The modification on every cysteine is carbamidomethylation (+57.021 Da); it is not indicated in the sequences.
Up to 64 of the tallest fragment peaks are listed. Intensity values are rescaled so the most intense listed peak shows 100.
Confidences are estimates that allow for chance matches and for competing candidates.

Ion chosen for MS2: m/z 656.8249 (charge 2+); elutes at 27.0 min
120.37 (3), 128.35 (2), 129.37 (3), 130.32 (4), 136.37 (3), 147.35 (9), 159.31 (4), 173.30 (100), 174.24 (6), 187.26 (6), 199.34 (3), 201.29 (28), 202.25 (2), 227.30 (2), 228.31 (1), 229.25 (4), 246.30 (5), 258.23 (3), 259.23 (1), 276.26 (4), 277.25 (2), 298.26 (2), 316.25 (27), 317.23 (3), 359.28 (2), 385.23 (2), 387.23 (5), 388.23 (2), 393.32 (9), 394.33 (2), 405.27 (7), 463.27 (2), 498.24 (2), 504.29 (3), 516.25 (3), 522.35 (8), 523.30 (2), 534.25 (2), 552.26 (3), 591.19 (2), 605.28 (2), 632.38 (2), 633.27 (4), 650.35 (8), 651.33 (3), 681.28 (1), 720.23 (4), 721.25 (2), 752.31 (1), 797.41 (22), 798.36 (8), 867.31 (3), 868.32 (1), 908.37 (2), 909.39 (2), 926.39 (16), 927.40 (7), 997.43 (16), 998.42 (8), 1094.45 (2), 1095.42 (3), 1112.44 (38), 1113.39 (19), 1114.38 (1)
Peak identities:
mz,ion
147.35,y1
246.30,y2
393.32,y3
522.35,y4
650.35,y5
797.41,y6
926.39,y7
997.43,y8
1112.44,y9
201.29,b2
316.25,b3
387.23,b4
516.25,b5
229.25,y2-17
504.29,y4-18
908.37,y7-18
498.24,b5-18
173.30,a2
394.33,y3 13C
523.30,y4 13C
651.33,y5 13C
798.36,y6 13C
927.40,y7 13C
998.42,y8 13C
1113.39,y9 13C
Plausible peptides:
* SLDAEFQEFVK, 99%
PTMs: none; Chemical formula: C60H89N13O20; Calculated monoisotopic mass: 1311.6347 Da; Precursor error: +0.4 ppm; Intensity explained: 77%; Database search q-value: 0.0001; Taxon: Drosophila melanogaster; Observed mass: 1311.635 Da

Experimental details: Organisms in this study: Drosophila melanogaster and Homo sapiens. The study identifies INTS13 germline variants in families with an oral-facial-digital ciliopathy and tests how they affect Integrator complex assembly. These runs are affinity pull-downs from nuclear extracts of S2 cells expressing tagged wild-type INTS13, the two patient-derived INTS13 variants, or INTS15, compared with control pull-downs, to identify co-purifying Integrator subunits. Sample conditions: strain: S2. For digestion, trypsin was used. The data come from Orbitrap Fusion. MS2 resolution: low (0.5 m/z tolerance).